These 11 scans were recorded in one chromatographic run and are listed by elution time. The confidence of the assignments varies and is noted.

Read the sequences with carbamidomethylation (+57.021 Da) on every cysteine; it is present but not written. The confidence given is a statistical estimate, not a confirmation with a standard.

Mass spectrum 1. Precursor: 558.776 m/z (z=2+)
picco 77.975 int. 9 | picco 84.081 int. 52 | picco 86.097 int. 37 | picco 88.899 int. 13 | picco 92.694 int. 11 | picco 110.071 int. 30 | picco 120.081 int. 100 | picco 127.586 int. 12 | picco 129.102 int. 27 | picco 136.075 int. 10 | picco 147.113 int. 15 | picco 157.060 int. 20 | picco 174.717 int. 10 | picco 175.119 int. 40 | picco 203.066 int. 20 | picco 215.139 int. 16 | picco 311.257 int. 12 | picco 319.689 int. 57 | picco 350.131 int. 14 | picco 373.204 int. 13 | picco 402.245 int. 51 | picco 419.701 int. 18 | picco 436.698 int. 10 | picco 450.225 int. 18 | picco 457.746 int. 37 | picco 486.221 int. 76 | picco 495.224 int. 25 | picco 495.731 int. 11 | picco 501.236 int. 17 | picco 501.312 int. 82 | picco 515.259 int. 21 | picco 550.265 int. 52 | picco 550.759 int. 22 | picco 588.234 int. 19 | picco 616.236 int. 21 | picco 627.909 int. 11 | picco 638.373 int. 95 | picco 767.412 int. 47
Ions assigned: F immonium at 120.081; y(5) at 638.373; y(4) at 501.312; y(5)++ at 319.689; precursor-NH3++ at 550.265; y(3) at 402.245; y(6) at 767.412; y(1) at 175.119; y(7)++ at 457.746; H immonium at 110.071; y(8)++ at 515.259; b(5) at 616.236; b(2) at 203.066; b(3) at 350.131
Best candidate: SDFEHVQVR
Est. probability: 99%
Backbone bonds with an ion: 7 of 8

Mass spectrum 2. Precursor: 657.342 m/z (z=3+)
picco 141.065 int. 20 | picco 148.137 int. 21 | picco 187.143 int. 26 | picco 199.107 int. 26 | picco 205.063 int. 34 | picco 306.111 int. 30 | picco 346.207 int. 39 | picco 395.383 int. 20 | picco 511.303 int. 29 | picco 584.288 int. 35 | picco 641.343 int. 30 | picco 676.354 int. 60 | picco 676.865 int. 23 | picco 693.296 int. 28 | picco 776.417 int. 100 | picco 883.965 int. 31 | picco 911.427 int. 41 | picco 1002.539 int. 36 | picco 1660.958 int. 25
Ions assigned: y(16)++ at 776.417; y(14)++ at 676.354; y(9) at 911.427; y(4) at 346.207; b(2) at 205.063; b(3) at 306.111; b(2)-CH4SO at 141.065
Best candidate: GM[Oxidation]TLSIALAGKGQHQDAGAK
Est. probability: 90%
Backbone bonds with an ion: 6 of 19

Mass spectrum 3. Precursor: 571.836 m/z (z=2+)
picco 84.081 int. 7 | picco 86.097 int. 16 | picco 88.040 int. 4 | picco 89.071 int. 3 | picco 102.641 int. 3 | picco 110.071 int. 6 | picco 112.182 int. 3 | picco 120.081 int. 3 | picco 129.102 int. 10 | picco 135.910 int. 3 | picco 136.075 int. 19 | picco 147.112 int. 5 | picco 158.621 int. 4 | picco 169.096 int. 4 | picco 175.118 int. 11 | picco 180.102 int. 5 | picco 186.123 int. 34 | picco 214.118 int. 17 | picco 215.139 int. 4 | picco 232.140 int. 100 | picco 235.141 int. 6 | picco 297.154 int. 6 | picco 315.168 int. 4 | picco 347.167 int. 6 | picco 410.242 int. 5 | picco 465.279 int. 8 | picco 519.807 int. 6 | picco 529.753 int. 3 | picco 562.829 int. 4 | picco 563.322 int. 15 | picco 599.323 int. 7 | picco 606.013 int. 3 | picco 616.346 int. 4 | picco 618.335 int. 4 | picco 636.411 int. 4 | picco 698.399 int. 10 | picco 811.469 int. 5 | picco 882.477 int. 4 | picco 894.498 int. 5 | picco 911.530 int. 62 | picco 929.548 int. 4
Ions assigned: y(2) at 232.140; b(8) at 911.530; a(2) at 186.123; b(2) at 214.118; L/I immonium at 86.097; precursor-NH3++ at 563.322; y(1) at 175.118; y(6)-NH3 at 698.399; y(8)++ at 465.279; y(5)-NH3 at 599.323; b(3)-H2O at 297.154; y(3) at 347.167; b(4)-H2O at 410.242; b(8)-NH3 at 894.498; y(8) at 929.548; internal-TL at 215.139; precursor-H2O++ at 562.829; b(3) at 315.168; D immonium at 88.040; y(5) at 616.346
Best candidate: NVTLVIRDGR
Est. probability: 99%
Backbone bonds with an ion: 6 of 9

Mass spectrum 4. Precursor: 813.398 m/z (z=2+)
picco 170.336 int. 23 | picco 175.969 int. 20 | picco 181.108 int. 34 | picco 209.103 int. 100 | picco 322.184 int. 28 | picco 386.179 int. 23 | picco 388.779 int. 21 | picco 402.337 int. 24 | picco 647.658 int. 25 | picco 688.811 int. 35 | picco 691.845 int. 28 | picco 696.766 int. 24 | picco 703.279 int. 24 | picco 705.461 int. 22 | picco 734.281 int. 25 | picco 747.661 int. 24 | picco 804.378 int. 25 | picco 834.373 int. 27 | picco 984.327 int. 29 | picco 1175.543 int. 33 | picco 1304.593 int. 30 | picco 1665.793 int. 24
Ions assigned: b(2) at 209.103; a(2) at 181.108; y(11) at 1304.593; b(3) at 322.184
Best candidate: HAIEGLSEEQAQWK
Est. probability: 60%
Runners-up: none of these (confidence 40%)

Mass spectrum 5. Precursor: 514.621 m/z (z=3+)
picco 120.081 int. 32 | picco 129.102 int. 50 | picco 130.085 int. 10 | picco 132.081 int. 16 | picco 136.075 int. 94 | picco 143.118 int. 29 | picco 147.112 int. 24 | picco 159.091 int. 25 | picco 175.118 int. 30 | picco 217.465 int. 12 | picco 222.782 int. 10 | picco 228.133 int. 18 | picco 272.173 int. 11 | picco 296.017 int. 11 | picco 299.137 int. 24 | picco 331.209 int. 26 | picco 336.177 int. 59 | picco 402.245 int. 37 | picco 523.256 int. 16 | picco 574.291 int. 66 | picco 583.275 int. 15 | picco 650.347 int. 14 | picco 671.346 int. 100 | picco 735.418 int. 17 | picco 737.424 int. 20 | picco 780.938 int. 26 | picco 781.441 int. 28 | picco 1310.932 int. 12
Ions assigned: y(7) at 671.346; y(6) at 574.291; y(7)++ at 336.177; y(4) at 402.245; y(1) at 175.118; internal-GIG at 228.133
Best candidate: MKLNIASLPGDGIGR
Est. probability: 90%
Backbone bonds with an ion: 4 of 14

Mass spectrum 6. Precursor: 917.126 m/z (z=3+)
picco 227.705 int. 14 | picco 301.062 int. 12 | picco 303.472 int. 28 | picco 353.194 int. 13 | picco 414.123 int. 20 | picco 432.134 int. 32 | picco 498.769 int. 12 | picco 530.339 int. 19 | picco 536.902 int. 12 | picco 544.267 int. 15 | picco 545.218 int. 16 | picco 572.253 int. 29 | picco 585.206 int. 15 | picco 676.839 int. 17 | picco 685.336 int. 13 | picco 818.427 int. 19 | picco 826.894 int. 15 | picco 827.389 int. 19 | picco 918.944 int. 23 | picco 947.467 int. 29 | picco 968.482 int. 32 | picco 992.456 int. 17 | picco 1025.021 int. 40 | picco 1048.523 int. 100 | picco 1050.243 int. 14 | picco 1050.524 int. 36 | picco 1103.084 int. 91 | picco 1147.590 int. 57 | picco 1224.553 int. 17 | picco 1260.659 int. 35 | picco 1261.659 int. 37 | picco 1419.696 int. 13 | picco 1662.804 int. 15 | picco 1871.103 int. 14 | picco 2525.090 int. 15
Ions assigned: y(22)++ at 1103.084; y(20)++ at 1025.021; y(19)++ at 968.482; b(4) at 432.134; y(18)++ at 918.944; b(4)-H2O at 414.123; y(4) at 530.339; y(16)++ M+1 at 827.389; y(12)++ at 676.839; b(5) at 545.218; y(16)++ at 826.894; b(6)-NH3 at 585.206
Best candidate: DDSNIGVIVLAGAGDKAFCSGGDQKVR
Est. probability: 90%
Backbone bonds with an ion: 8 of 26
Apparently also in the isolation window: IEDDVLVTEEGATALTR/2 at m/z 916.47, with b(5) at 572.253; b(6) at 685.336; y(8) at 818.427; y(10) at 1048.523; y(11) at 1147.590

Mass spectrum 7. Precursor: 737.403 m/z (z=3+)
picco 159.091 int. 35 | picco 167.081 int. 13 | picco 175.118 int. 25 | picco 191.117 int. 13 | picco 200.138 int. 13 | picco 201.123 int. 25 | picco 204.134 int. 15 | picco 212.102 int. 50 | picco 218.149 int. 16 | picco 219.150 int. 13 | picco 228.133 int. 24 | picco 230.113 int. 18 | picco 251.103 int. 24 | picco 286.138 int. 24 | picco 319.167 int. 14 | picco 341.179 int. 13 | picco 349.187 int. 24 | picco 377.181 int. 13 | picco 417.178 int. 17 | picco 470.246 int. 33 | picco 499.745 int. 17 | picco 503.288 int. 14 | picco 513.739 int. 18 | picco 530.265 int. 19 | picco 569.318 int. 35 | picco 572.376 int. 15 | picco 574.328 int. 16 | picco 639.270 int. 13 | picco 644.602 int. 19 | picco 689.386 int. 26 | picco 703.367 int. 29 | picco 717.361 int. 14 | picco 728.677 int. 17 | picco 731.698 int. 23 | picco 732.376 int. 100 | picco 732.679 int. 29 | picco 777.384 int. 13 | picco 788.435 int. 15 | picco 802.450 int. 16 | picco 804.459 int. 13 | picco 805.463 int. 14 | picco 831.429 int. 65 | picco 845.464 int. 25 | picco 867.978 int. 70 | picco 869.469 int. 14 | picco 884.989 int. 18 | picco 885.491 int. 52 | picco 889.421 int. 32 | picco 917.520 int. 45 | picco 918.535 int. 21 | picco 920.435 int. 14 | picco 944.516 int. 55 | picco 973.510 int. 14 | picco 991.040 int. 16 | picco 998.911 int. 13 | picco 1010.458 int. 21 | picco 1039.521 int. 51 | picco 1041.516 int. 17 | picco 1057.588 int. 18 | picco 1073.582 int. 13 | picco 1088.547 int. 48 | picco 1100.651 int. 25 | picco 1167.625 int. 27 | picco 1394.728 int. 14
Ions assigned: y(16)++ at 867.978; y(9) at 1039.521; b(3)-H2O at 212.102; y(17)++ at 917.520; b(8) at 703.367; y(10) at 1167.625; a(4) at 349.187; internal-GGL at 228.133; b(3) at 230.113; y(18)++ at 991.040; y(14)-NH3++ at 802.450; y(2) at 204.134; y(12) at 1394.728; y(3) at 319.167; b(4) at 377.181
Best candidate: ASAFVGGLLNIKPLLHMEDGK
Est. probability: 90%
Backbone bonds with an ion: 9 of 20
Apparently also in the isolation window: DYNQVKDFIDQIYVTHGR/3 at m/z 737.70, with y(1) at 175.118; y(4) at 470.246; y(5) at 569.318; y(6) at 732.376; y(7) at 845.464; b(8) at 1010.458; y(9) at 1088.547

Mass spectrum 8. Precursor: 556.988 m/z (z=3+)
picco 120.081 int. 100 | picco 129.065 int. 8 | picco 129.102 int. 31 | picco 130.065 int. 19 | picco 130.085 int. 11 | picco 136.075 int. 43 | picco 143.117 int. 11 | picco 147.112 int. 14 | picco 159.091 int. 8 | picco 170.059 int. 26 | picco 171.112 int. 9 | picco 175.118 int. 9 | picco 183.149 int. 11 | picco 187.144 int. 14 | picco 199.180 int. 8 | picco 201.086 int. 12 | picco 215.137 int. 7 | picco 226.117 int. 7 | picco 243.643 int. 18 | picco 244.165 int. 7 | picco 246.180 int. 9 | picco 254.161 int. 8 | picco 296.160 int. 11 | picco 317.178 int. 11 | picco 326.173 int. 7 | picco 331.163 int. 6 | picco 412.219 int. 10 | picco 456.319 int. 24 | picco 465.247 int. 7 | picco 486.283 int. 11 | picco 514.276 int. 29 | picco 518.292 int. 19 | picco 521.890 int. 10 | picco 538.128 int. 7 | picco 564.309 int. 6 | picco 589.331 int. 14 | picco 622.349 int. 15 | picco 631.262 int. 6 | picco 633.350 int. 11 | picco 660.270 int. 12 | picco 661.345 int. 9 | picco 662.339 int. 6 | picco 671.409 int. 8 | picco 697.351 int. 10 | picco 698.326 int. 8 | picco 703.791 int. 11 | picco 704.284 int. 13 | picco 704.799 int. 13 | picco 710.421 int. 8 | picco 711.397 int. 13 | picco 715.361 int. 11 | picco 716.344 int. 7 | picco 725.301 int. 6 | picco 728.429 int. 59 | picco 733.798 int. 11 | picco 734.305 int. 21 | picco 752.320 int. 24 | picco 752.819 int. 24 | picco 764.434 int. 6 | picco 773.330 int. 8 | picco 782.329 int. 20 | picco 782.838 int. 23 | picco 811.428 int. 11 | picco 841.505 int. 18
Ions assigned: y(7) at 728.429; y(1)-H2O at 129.102; y(4) at 456.319; y(8) at 841.505; y(1) at 147.112; y(7)-NH3 at 711.397; a(2) at 143.117; b(7) at 715.361; y(1)-NH3 at 130.085; b(7)-H2O at 697.351; b(2) at 171.112; y(2) at 246.180; b(7)-NH3 at 698.326; y(7)-H2O at 710.421; y(6) at 671.409
Best candidate: VANSITELIGNTPIVK
Est. probability: 99%
Backbone bonds with an ion: 8 of 15

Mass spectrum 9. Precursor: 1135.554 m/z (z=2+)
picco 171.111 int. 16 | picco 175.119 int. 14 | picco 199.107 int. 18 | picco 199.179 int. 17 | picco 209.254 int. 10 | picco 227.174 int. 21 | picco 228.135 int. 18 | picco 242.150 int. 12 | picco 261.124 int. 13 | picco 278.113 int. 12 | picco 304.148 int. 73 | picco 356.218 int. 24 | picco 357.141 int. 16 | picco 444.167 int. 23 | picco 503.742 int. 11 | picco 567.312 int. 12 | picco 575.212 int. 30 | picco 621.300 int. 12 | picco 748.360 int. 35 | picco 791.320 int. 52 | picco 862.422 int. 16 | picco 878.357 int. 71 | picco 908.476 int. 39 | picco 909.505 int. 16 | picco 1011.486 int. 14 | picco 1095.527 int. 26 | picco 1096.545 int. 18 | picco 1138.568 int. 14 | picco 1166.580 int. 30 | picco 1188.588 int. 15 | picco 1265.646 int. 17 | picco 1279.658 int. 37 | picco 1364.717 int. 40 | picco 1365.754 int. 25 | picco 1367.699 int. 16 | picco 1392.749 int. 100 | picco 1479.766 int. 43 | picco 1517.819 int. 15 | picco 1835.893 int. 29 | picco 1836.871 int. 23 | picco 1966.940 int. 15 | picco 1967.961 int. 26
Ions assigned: b(12) at 1392.749; y(3) at 304.148; y(9) at 878.357; y(8) at 791.320; b(13) at 1479.766; b(11) at 1279.658; b(6) at 748.360; b(10) at 1166.580; b(17) at 1835.893; b(9) at 1095.527; internal-LI at 227.174; internal-PT at 199.107; internal-LI-CO at 199.179; internal-PSGD at 357.141; internal-PT-CO at 171.111; b(18) at 1966.940
Best candidate: RIFTDDYALALISPSGDMPTS
Est. probability: 90%
Backbone bonds with an ion: 8 of 20

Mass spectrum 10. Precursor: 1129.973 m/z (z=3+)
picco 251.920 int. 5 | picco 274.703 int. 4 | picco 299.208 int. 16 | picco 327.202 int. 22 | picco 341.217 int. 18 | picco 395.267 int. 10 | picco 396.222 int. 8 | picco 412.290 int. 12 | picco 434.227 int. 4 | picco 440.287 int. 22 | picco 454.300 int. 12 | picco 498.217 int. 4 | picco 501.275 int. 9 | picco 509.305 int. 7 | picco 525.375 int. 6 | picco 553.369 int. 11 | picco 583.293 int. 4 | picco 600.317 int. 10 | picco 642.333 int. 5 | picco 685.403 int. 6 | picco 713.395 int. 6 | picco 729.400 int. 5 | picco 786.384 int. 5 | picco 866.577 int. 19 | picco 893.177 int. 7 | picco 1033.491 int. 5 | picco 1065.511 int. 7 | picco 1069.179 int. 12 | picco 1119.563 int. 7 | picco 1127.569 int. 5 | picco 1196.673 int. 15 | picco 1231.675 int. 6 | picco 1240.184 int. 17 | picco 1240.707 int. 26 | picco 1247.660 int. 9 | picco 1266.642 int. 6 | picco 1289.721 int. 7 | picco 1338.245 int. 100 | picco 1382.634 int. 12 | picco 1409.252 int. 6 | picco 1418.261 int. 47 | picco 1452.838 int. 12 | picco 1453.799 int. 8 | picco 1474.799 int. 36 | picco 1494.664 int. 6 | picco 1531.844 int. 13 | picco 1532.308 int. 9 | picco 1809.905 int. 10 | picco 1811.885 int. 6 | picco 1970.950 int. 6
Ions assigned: y(25)++ at 1338.245; y(26)++ at 1418.261; y(27)++ at 1474.799; b(4) at 327.202; b(5) at 440.287; y(8) at 866.577; internal-GGLI at 341.217; y(23)++ at 1240.184; a(4) at 299.208; y(22)++ at 1196.673; a(5) at 412.290; b(6) at 553.369; y(24)++ at 1289.721; b(7) at 713.395; y(26)-H2O++ at 1409.252; y(23)-NH3++ at 1231.675; a(7) at 685.403; a(6) at 525.375
Best candidate: VGGLILCPVSGTAQETALRLEQLDIPVVLAVR
Est. probability: 90%
Backbone bonds with an ion: 8 of 31

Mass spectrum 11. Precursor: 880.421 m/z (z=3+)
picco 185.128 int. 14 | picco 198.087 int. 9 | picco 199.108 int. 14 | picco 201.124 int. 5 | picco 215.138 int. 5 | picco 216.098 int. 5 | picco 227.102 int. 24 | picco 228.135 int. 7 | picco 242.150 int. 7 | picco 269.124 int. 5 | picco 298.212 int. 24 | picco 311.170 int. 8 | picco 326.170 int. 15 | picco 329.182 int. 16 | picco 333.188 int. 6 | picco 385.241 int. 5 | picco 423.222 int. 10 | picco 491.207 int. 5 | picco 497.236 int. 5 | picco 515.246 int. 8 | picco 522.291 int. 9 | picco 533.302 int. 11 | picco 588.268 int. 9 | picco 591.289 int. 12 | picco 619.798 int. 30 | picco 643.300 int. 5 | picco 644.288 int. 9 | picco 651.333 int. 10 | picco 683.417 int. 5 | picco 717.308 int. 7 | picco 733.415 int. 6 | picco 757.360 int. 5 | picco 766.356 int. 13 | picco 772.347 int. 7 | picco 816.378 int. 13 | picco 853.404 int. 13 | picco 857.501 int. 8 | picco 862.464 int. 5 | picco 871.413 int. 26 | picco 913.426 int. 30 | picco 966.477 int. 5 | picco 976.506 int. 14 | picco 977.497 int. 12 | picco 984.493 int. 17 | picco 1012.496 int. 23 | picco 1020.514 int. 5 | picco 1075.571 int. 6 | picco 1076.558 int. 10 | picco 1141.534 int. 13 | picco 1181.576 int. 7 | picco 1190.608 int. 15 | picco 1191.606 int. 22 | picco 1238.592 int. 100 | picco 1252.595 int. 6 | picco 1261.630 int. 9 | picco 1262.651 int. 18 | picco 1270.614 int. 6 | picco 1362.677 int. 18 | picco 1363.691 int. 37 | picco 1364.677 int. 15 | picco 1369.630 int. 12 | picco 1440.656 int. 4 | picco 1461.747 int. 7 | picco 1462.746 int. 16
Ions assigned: y(10) at 1238.592; y(10)++ at 619.798; y(7) at 913.426; b(10) at 871.413; internal-PE at 227.102; y(8) at 1012.496; b(11) at 984.493; b(4) at 329.182; y(5)++ at 326.170; internal-PE-CO at 199.108; b(10)-H2O at 853.404; y(9) at 1141.534; y(6) at 766.356; y(11) at 1369.630; y(5) at 651.333; y(3) at 423.222; internal-QS-H2O at 198.087; internal-PEVFD at 588.268; y(4) at 522.291; b(6) at 515.246; b(4)-H2O at 311.170; b(13)-H2O at 1181.576; b(3) at 228.135; b(9) at 772.347; internal-PEVFDE at 717.308; internal-IQ at 242.150; b(14) at 1270.614; b(14)-H2O at 1252.595; b(8) at 643.300; b(11)-H2O at 966.477; internal-IT at 215.138; b(6)-H2O at 497.236; internal-QS at 216.098; y(12) at 1440.656
Best candidate: GGITGEGAEVIQSAMPEVFDEVFEK
Est. probability: 99%
Backbone bonds with an ion: 17 of 24
Apparently also in the isolation window: ALIVTADVNETVSLSAR/2 at m/z 879.99, with b(2) at 185.128; b(3) at 298.212; y(3) at 333.188; y(5) at 533.302; y(7) at 733.415; y(8) at 862.464; y(9) at 976.506; y(10) at 1075.571; y(12) at 1261.630; y(13) at 1362.677; y(14) at 1461.747

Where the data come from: The sample is from Bacillus atrophaeus ATCC 9372. Conditions of this sample: strain: ATCC 9372; material: spores; extract: SDS-PAGE single band, trypsin digest. The peptides come from proteins digested with trypsin. Mass spectrometer used: Q Exactive HF.